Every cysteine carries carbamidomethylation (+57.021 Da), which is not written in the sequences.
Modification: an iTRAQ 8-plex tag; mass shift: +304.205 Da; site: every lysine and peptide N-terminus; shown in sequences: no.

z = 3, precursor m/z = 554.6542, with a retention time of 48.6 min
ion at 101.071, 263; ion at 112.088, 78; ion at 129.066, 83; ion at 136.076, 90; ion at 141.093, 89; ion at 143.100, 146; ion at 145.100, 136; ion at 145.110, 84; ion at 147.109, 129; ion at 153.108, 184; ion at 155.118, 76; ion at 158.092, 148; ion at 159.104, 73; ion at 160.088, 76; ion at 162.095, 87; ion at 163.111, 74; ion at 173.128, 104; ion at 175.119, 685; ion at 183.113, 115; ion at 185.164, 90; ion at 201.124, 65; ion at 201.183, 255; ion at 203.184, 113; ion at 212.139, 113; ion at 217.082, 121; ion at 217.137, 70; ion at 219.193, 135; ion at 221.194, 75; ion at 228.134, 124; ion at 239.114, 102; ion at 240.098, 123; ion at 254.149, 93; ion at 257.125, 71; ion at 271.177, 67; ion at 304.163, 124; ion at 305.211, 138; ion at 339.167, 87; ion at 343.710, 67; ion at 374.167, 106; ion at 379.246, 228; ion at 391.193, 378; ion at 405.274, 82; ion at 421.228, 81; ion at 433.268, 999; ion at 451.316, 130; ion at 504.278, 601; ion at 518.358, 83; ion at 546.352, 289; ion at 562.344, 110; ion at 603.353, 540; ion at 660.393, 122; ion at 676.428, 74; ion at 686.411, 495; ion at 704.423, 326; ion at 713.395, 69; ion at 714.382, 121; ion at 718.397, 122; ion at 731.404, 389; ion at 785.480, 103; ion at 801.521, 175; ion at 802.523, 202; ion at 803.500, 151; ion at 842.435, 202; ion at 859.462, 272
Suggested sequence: QLGTVQQVISER
Reliability: very high
Competing matches: none found
Modified residues: only the fixed ones | Precursor mass error: -0.4 ppm | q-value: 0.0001 | Source protein: Collagen alpha-3(VI) chain (COL6A3, P12111) | Location: 1193-1204 | Observed mass: 1660.941 Da | Order not shown by the fragments: G3-T4, Q7-V8
Explained peaks: 101.071 is immonium Q; 112.088 is immonium R-NH3; 158.092 is y1-NH3; 173.128 is int(TV-CO); 175.119 is y1; 183.113 is int(TV-H2O); 201.124 is int(TV); 217.082 is int(SE); 228.134 is int(VQ); 257.125 is int(QQ); 304.163 is y2; 305.211 is tag ion; 374.167 is y3-NH3; 391.193 is y3; 405.274 is a1; 421.228 is y7-H2O++; 433.268 is b1; 504.278 is y4; 518.358 is a2; 546.352 is b2; 676.428 is a4; 686.411 is b4-H2O; 704.423 is b4; 713.395 is y6-H2O; 714.382 is y6-NH3; 731.404 is y6; 785.480 is b5-H2O; 803.500 is b5; 842.435 is y7-NH3; 859.462 is y7

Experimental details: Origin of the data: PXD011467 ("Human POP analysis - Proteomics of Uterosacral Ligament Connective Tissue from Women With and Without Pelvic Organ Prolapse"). Sample: Homo sapiens. Conditions of this sample: material: uterosacral ligament connective tissue. Proteolytic enzyme: trypsin. The spectra were recorded on Q Exactive.